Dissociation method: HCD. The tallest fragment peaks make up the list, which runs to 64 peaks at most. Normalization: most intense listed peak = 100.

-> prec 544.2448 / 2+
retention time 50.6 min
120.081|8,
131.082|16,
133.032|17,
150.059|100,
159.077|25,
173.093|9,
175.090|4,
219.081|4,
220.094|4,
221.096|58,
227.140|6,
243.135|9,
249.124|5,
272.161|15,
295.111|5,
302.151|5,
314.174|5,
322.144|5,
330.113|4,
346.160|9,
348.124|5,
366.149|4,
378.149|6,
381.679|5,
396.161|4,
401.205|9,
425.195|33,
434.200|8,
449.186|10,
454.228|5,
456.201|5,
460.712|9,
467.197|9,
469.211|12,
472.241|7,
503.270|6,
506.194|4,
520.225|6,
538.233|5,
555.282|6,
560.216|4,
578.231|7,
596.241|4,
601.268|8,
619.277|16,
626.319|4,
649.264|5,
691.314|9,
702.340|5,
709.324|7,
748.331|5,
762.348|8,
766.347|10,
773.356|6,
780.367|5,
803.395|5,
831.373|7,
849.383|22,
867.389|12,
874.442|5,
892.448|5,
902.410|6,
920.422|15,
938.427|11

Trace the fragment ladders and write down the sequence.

Precursor m/z 544.2448 at 2+ works out to 1086.475 Da neutral mass.

The y series is read from the C-terminus and starts from water plus a proton (19.018):
y1 150.059: +131.041 = M
y2 221.096: +71.037 = A
y3 322.144: +101.048 = T
y4 469.211: +147.067 = F
Subtract the last y ion from the whole peptide (MH+): 618.27 = an unresolved gap

The b ions, taken from the N-terminus, build up from a proton (1.007):
b2 159.077: +158.070 = possibly A + S, or G + T (order not shown)
b3 272.161: +113.084 = L/I
b4 401.205: +129.044 = E
b5 472.241: +71.036 = A
b6 619.277: +147.036 = M(+15.99)
b7 766.347: +147.070 = F
b8 867.389: +101.042 = T
b9 938.427: +71.038 = A
Subtracting water and the last b ion from MH+: 131.04 = M

Sequence with mass gaps: (158.070 Da)LEAM[Oxidation]FTAM. I and L are not distinguished.

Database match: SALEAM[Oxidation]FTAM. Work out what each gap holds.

The gap of 158.070 is SA, calculated 158.069.
Whole peptide: calculated 1086.473 Da, measured 1086.475.

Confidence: almost certain, 99%
Fragment ions: y1 = 150.059 | y2 = 221.096 | b2 = 159.077 | b8-H2O = 849.383 | a2 = 131.082 | b6 = 619.277 | b3 = 272.161 | b9-H2O = 920.422 | b8 = 867.389 | y4 = 469.211 | b9 = 938.427 | b7 = 766.347 | internal TA = 173.093 | b4 = 401.205 | internal AM[Oxidation]FT = 467.197 | internal LE = 243.135 | b6-H2O = 601.268 | imm. F = 120.081 | b5 = 472.241 | b6-CH4SO = 555.282 | internal M[Oxidation]FT-H2O = 378.149 | internal ALE = 314.174 | b5-H2O = 454.228 | b8-CH4SO = 803.395 | internal M[Oxidation]F = 295.111 | y3 = 322.144 | internal FT = 249.124 | b7-H2O = 748.331 | internal EAM[Oxidation] = 348.124 | internal AM[Oxidation] = 219.081 | internal EAM[Oxidation]-H2O = 330.113 | internal M[Oxidation]FT = 396.161 | internal AM[Oxidation]F = 366.149